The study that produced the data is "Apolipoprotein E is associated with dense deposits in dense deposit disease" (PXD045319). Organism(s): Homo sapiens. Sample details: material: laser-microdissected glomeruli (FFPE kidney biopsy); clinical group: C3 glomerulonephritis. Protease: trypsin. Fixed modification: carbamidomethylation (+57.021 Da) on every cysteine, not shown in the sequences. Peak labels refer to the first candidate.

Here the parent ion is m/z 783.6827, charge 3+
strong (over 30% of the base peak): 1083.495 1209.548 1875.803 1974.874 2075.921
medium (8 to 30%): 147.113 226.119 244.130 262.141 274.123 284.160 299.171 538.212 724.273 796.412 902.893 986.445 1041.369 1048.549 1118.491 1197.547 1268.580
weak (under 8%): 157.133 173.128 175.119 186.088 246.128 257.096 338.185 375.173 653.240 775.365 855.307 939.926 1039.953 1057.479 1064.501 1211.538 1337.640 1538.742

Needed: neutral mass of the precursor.
A neutral mass of 2348.026 Da follows from (m/z − 1.00728) × 3.

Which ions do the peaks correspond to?
y1 (147.113) | y4 (538.212) | y5 (653.240) | y6 (724.273) | y7 (855.307) | y9 (1041.369) | y15++ (902.893) | y16 (1875.803) | y17 (1974.874) | y18 (2075.921) | y19++ (1118.491) | b2 (274.123) | b3 (375.173) | b17++ (986.445) | a2 (246.128)

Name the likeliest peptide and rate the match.
#1 LCTVATLRETYGEMADCCAK, probability 0.99